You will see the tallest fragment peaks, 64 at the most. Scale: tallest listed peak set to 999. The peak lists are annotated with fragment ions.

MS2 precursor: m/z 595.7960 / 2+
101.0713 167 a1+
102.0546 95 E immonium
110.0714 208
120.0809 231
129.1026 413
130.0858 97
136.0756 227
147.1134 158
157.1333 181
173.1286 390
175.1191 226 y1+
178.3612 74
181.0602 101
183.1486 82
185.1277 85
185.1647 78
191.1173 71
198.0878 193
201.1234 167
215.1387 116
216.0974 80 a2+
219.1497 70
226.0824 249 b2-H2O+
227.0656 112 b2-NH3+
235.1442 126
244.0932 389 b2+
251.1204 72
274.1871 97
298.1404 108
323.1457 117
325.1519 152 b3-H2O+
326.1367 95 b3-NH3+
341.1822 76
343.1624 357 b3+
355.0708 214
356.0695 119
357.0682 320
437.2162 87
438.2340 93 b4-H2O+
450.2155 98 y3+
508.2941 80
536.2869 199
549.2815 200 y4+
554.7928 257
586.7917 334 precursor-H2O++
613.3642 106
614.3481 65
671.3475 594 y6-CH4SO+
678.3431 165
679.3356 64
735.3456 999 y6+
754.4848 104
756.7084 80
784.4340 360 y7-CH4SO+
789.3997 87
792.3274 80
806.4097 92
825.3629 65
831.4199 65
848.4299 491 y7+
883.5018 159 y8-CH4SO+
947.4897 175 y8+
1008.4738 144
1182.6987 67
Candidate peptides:
* QDVLGEVM(ox)QR	99%
Chemical formula: C48H83N15O18S | Cleavages seen: 6 of 9 | Neutral mass: 1189.577 Da | Residues the ladder does not order: Q1-D2, G5-E6, M8-Q9

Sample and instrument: Sample source (organism): Vibrio cholerae O1 biovar El Tor str. N16961. Recorded for this sample: strain: N16961; material: membrane fraction; fraction: gel band 10. Peptides were generated by digestion with trypsin. Instrument: Orbitrap Fusion Lumos.